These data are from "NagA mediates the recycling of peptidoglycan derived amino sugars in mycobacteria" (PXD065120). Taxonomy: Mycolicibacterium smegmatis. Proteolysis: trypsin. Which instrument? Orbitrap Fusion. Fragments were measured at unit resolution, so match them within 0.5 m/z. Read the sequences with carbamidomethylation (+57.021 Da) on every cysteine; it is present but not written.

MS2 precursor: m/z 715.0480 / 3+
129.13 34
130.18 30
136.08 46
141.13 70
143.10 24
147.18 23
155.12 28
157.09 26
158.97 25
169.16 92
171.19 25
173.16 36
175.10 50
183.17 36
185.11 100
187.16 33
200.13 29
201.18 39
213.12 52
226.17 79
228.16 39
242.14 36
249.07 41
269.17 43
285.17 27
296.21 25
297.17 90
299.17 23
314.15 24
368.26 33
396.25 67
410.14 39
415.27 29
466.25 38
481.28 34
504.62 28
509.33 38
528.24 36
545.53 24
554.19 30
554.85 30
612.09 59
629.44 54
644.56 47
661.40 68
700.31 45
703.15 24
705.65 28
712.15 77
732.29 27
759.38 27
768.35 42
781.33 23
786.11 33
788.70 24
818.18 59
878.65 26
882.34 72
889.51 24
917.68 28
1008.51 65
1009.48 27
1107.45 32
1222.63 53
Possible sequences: {"LVPAGAVLTVDVGNHAYSFGR": "almost certain"}
Modifications: none
Chemical formula: C97H151N27O28
Calculated mass: 2142.1222 Da
Error: -0.0 ppm
Backbone bonds with an ion: 13 of 20
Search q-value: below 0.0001
Protein match: Thiamine pyrophosphate enzyme-like TPP binding protein (MSMEI_5442, I7FSS5)
Taxon: Mycolicibacterium smegmatis
Neutral mass: 2142.122 Da
Residues the ladder does not order: L1-V2, A4-A6, G13-H15, S18-G20
Interpreted peaks:
129.13 34 ?
130.18 30 ?
136.08 46 imm(Y)
141.13 70 ?
143.10 24 ?
147.18 23 ?
155.12 28 ?
157.09 26 y1-H2O
158.97 25 ?
169.16 92 ?
171.19 25 ?
173.16 36 ?
175.10 50 y1
183.17 36 ?
185.11 100 a2
187.16 33 ?
200.13 29 ?
201.18 39 ?
213.12 52 b2
226.17 79 ?
228.16 39 ?
242.14 36 ?
249.07 41 ?
269.17 43 ?
285.17 27 ?
296.21 25 ?
297.17 90 ?
299.17 23 ?
314.15 24 ?
368.26 33 ?
396.25 67 ?
410.14 39 ?
415.27 29 ?
466.25 38 y4
481.28 34 ?
504.62 28 ?
509.33 38 b6
528.24 36 ?
545.53 24 ?
554.19 30 y10 2+
554.85 30 ?
612.09 59 y11 2+ or y18 3+
629.44 54 y5
644.56 47 y19 3+
661.40 68 y12 2+
700.31 45 y6
703.15 24 ?
705.65 28 ?
712.15 77 y13 2+
732.29 27 ?
759.38 27 y14-H2O 2+
768.35 42 y14 2+
781.33 23 ?
786.11 33 ?
788.70 24 ?
818.18 59 y15 2+
878.65 26 ?
882.34 72 ?
889.51 24 ?
917.68 28 y18 2+
1008.51 65 y9
1009.48 27 y9 isotope
1107.45 32 y10
1222.63 53 y11